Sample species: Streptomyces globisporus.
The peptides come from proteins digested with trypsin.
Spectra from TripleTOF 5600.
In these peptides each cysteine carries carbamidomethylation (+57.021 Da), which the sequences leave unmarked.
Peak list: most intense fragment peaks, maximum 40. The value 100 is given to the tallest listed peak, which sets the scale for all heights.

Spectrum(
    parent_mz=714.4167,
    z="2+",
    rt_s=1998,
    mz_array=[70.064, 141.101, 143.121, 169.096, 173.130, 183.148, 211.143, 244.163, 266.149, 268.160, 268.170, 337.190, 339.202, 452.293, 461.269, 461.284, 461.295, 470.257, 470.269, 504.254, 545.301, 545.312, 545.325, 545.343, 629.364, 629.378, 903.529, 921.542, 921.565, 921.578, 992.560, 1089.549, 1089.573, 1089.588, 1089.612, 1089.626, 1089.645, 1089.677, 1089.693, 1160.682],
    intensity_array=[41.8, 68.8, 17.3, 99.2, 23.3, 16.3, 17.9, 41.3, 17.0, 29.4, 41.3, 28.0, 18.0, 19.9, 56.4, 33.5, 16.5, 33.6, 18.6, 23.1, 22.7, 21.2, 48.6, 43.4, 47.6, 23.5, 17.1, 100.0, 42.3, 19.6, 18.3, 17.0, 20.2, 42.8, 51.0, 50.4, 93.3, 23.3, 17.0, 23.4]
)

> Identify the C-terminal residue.
Lysine, symbol K.

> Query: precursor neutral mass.
1426.819 Da, i.e. (m/z − 1.00728) × 2.

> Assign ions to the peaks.
244.163 is y2 +PK | 470.257 is y4 +PE | 921.542 is y8 | 461.269 is y8++ | 992.560 is y9 +A | 1089.626 is y10 +P | 545.325 is y10++ | 1160.682 is y11 +A | 629.364 is y12++ +P | 268.170 is b3 +GLP | 339.202 is b4 +A | 903.529 is y8-H2O | 266.149 is internal-PAP | 70.064 is imm. P

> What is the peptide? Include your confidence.
GLPAPAPLLQPEPK (99%)